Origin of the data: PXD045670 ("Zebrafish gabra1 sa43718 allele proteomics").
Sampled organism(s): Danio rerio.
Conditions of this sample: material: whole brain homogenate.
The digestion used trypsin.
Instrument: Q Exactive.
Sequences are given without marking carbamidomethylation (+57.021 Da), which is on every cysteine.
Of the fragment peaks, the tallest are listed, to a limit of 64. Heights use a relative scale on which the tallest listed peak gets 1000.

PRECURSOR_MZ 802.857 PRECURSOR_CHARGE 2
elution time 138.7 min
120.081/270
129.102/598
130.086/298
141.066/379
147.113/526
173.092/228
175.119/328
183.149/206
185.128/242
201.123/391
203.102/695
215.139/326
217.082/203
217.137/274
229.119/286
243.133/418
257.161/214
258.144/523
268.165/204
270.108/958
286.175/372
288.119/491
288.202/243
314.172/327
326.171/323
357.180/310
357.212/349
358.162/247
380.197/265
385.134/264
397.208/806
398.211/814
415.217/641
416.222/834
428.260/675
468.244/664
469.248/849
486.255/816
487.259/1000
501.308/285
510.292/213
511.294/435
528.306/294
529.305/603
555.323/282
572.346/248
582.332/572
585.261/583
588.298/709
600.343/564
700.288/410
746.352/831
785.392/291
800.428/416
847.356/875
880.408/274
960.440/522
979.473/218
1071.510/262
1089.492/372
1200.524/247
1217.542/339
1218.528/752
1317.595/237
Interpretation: ASEVEEIFDGHDEK, near certain, 99%
Formula: C68H101N17O28
Calculated monoisotopic mass: 1603.7002 Da
Matched intensity: 29%
Bonds covered: 8 of 13
Source protein: SWI/SNF-related matrix-associated actin-dependent regulator of chromatin subfamily B member 1-A (smarcb1a, Q5U379)
Observed mass: 1603.699 Da
Order taken from the database: A1-E3, G10-E13
Matched peaks:
120.081/270 "imm(F)"
129.102/598 "y1-H2O"
130.086/298 "y1-NH3"
141.066/379 "b2-H2O"
147.113/526 "y1"
173.092/228 "unknown"
175.119/328 "unknown"
183.149/206 "unknown"
185.128/242 "unknown"
201.123/391 "unknown"
203.102/695 "unknown"
215.139/326 "unknown"
217.082/203 "unknown"
217.137/274 "unknown"
229.119/286 "unknown"
243.133/418 "unknown"
257.161/214 "unknown"
258.144/523 "y2-H2O"
268.165/204 "unknown"
270.108/958 "b3-H2O"
286.175/372 "unknown"
288.119/491 "b3"
288.202/243 "unknown"
314.172/327 "unknown"
326.171/323 "unknown"
357.180/310 "unknown"
357.212/349 "unknown"
358.162/247 "int. EVE"
380.197/265 "unknown"
385.134/264 "unknown"
397.208/806 "unknown"
398.211/814 "unknown"
415.217/641 "unknown"
416.222/834 "unknown"
428.260/675 "unknown"
468.244/664 "unknown"
469.248/849 "unknown"
486.255/816 "unknown"
487.259/1000 "unknown"
501.308/285 "unknown"
510.292/213 "unknown"
511.294/435 "unknown"
528.306/294 "unknown"
529.305/603 "unknown"
555.323/282 "unknown"
572.346/248 "unknown"
582.332/572 "unknown"
585.261/583 "y5"
588.298/709 "unknown"
600.343/564 "unknown"
700.288/410 "y6"
746.352/831 "unknown"
785.392/291 "unknown"
800.428/416 "unknown"
847.356/875 "y7"
880.408/274 "unknown"
960.440/522 "y8"
979.473/218 "unknown"
1071.510/262 "unknown"
1089.492/372 "y9"
1200.524/247 "y10-H2O"
1217.542/339 "unknown"
1218.528/752 "y10"
1317.595/237 "y11"